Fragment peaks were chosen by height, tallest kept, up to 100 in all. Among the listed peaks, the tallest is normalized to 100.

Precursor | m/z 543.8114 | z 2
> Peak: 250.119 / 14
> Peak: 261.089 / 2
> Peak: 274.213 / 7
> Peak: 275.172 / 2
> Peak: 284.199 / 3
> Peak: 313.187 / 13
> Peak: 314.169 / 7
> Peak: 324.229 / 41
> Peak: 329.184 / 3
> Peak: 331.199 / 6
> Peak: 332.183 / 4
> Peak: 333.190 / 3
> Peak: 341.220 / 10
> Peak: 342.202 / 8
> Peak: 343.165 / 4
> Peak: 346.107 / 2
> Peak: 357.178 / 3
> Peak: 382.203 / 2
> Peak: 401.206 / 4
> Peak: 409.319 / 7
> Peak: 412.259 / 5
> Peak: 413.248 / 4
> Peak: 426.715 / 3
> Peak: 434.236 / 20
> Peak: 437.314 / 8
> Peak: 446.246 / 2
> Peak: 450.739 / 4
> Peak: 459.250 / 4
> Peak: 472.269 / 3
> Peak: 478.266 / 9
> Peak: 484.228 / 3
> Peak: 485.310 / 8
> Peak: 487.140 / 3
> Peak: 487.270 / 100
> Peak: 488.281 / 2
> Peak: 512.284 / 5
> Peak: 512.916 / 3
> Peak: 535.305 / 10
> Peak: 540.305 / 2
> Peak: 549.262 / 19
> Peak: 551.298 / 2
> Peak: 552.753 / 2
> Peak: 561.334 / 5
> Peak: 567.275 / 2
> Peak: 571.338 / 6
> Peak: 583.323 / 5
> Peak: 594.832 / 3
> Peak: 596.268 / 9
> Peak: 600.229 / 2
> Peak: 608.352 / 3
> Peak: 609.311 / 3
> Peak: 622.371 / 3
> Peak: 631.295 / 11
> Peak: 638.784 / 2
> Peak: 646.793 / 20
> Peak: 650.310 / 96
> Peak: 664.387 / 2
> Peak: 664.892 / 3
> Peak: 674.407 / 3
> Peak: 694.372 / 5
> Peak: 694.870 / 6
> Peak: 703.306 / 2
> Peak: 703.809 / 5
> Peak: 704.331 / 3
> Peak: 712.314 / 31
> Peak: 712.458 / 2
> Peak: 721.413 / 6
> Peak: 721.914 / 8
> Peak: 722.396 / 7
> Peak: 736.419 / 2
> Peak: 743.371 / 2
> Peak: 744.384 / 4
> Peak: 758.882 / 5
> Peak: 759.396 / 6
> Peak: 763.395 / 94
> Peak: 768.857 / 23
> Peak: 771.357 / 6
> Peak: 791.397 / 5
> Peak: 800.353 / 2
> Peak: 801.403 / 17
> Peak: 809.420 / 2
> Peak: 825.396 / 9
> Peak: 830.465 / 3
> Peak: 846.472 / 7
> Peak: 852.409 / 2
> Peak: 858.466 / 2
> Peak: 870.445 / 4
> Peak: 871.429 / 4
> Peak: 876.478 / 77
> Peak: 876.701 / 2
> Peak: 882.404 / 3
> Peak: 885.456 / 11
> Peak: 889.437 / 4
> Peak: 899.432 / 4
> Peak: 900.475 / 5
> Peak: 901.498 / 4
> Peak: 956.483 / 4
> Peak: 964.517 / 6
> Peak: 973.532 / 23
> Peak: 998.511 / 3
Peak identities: 333.19 y3 +SAR; 434.24 y4 +T; 549.26 y5 +D; 650.31 y6 +T; 763.40 y7 +I; 382.20 y7^2; 876.48 y8 +L; 973.53 y9 +P; 487.27 y9^2; 324.23 b3 +LPL; 437.31 b4 +I; 858.47 y8-18; 478.27 y9-18^2; 736.42 b7-18; 409.32 a4; 540.31 internal PLITD
First choice: LPLITDTSAR
Estimated confidence: 99%
Modified residues: none | Elemental formula: C47H83N13O16 | Monoisotopic mass: 1085.6081 Da | Error: +0.2 ppm | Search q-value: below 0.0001 | Species: Myxococcus xanthus | Precursor neutral mass: 1085.608 Da
Probable co-eluting peptide: IQEVRDDGVVVDLNHPLAGK [z=4] - 275.17 y3; 485.31 y5; 622.37 y6; 964.52 y9

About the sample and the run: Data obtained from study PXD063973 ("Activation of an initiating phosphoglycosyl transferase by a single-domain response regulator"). Organism of origin: Myxococcus xanthus DK 1622. Recorded for this sample: strain: DK1622 background; material: cells. Proteins were proteolysed with trypsin. Which instrument and fragmentation? Orbitrap Exploris 480 and HCD.